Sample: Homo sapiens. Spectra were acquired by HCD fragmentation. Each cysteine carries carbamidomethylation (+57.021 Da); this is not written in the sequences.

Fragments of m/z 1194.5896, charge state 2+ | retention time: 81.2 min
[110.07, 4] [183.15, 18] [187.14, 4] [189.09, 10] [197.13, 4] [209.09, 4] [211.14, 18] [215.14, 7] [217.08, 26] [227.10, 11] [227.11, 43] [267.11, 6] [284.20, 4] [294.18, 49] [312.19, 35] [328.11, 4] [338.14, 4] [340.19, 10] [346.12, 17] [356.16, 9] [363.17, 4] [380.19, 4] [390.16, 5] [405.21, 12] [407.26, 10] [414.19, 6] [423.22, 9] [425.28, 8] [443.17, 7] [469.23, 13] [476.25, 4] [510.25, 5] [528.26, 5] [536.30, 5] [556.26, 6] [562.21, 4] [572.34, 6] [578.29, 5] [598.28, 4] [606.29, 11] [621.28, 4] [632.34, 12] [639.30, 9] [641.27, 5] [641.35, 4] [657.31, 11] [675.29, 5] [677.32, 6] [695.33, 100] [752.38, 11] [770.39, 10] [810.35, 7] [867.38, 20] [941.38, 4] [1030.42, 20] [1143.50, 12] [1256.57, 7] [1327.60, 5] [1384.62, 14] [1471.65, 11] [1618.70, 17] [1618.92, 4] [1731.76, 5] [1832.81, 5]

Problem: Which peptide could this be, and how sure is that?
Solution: SEEPLTIFSGALLYGDPELEHA (almost certain)

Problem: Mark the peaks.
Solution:
- 227.11: y(2)
- 356.16: y(3)
- 469.23: y(4)
- 598.28: y(5)
- 695.33: y(6)
- 810.35: y(7)
- 867.38: y(8)
- 217.08: b(2)
- 346.12: b(3)
- 443.17: b(4)
- 556.26: b(5)
- 657.31: b(6)
- 770.39: b(7)
- 338.14: y(3)-H2O
- 677.32: y(6)-H2O
- 328.11: b(3)-H2O
- 639.30: b(6)-H2O
- 752.38: b(7)-H2O
- 189.09: a(2)
- 528.26: a(5)
- 183.15: PL-CO internal
- 187.14: LT-CO internal
- 197.13: LT-H2O internal
- 209.09: EP-H2O internal
- 211.14: PL internal
- 215.14: LT internal
- 227.10: EP internal
- 267.11: EH internal
- 294.18: PLT-H2O internal
- 312.19: PLT internal
- 340.19: EPL internal
- 363.17: FSGA internal
- 380.19: LEH internal
- 405.21: IFSG internal
- 425.28: PLTI internal
- 572.34: PLTIF internal
- 606.29: PELEH internal
- 110.07: imm. H

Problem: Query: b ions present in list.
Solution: b2, b3, b4, b5, b6 and b7.

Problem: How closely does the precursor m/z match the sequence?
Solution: The calculated m/z equals 1194.5839; accordingly, the error equals +4.8 ppm.

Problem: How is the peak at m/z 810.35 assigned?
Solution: The ion at m/z 810.35 is y(7), corresponding to the last 7 residues (DPELEHA), charge 1+.

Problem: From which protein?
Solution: EMILIN-1 (EMILIN1, Q9Y6C2), residues 995 to 1016.